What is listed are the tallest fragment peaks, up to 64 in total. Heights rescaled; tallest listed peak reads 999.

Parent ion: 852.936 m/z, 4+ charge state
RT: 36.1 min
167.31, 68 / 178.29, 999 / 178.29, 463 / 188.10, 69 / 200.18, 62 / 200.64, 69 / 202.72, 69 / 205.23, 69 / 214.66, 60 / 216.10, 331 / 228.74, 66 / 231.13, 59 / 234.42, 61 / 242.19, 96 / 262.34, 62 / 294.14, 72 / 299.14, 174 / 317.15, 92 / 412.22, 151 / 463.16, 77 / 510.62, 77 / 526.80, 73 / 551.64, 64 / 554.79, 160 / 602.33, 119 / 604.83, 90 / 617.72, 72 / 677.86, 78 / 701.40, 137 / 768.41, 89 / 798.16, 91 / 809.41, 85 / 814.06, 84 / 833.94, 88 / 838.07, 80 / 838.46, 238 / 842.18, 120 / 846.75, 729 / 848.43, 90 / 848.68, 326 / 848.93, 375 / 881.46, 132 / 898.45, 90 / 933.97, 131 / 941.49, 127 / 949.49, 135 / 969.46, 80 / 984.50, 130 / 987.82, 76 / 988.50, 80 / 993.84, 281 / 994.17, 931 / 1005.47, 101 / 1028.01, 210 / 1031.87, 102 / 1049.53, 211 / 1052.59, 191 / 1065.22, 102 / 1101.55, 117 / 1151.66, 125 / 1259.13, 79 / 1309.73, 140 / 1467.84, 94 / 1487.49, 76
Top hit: NTTIPTKHSQVFSTAEDNQSAVTIHVLQGER
Confidence: firm
Modifications: none | Formula: C145H234N44O51 | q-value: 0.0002 | Protein: Chaperone protein DnaK (dnaK, P0A6Z0) | Location: 415-445 | Stretches of unproven order: N1-T2, P5-Q10, D17-Q19, S20-A21, T23-I24, L27-R31
Fragment assignments:
994.17 → y27+++ isotope
848.93 → precursor-NH3++++ isotope
216.10 → b2
848.68 → precursor-NH3++++
993.84 → y27+++
838.46 → y7
1028.01 → y19++
1052.59 → y9
299.14 → b3-H2O
554.79 → b10++
412.22 → b4-H2O
1309.73 → y12
701.40 → y6
933.97 → y17++
984.50 → y18++
1151.66 → y10
602.33 → y5
1101.55 → y20++
1065.22 → y29+++
317.15 → b3
898.45 → y16++
848.43 → precursor-H2O++++
833.94 → y15++
677.86 → b12++
526.80 → y9++
188.10 → a2

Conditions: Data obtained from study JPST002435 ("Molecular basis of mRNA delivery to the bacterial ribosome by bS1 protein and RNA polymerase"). The sample was prepared from Escherichia coli. The sample: fraction: peptide SEC fraction 7. Proteins were subjected to digestion with trypsin. Fragmentation: HCD; instrument: Orbitrap Fusion Lumos.